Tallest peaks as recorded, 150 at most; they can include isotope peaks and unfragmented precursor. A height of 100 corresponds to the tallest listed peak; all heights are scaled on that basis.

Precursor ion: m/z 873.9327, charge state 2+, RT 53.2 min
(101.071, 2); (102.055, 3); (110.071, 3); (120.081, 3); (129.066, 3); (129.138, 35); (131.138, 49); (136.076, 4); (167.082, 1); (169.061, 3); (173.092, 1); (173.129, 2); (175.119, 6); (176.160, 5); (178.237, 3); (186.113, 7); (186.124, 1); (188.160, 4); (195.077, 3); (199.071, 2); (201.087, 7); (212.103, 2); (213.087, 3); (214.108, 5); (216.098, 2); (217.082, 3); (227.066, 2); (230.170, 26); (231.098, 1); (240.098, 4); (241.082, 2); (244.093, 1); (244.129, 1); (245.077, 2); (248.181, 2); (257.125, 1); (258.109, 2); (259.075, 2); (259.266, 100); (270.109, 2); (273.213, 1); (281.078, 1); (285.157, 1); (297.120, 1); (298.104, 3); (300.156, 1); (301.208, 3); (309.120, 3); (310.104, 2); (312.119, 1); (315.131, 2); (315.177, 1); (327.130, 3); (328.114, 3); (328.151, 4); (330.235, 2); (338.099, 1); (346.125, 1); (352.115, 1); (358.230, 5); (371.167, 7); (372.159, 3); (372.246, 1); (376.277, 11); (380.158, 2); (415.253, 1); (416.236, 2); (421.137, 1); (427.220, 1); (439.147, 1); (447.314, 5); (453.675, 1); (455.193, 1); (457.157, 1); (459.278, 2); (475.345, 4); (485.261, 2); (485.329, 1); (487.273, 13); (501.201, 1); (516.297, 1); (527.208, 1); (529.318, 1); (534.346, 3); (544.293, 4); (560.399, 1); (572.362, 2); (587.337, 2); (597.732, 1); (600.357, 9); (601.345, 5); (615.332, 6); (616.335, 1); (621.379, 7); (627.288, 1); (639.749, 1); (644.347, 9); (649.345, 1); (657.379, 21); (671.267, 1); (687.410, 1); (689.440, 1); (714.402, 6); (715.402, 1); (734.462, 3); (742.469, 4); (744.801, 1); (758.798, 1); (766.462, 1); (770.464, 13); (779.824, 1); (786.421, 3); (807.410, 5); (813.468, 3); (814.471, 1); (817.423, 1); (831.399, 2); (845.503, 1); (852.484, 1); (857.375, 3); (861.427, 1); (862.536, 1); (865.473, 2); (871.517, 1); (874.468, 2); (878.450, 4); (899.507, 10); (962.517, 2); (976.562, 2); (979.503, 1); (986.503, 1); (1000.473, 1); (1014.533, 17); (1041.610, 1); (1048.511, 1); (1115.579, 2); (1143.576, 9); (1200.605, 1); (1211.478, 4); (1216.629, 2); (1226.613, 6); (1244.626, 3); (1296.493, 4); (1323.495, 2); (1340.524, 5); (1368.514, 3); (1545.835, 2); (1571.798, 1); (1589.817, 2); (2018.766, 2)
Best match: (tmt)-QELGIEDETVGQEA, probability 99%
Mass error: -0.8 ppm
Intensity explained: 40%
Cleavages seen: 9 of 13
Source protein: Vegetative protein 296 (sufC, P80866)
Residues: 248-261
Neutral mass: 1745.851 Da
Order not shown by the fragments: V10-A14
What each peak is:
101.071 immonium Q
102.055 immonium E
129.138 tag reporter
131.138 tag reporter
201.087 y2-H2O
230.170 whole tag
285.157 internal VGQ
297.120 internal GQE-H2O
300.156 internal ELG
315.131 internal GQE
328.114 internal DET-H2O
330.235 a1
346.125 internal DET
358.230 b1
459.278 a2
487.273 b2
572.362 a3
600.357 b3
657.379 b4
742.469 a5
770.464 b5
871.517 a6
899.507 b6
1014.533 b7
1115.579 a8
1143.576 b8
1216.629 a9
1226.613 b9-H2O
1244.626 b9

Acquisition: The sample comes from Bacillus subtilis PY79. Sample details: strain: PY79; material: mature spores; extract: high pH reversed-phase peptide fraction; fraction: 1. Enzyme used for proteolysis: trypsin. These spectra were measured on Orbitrap Fusion.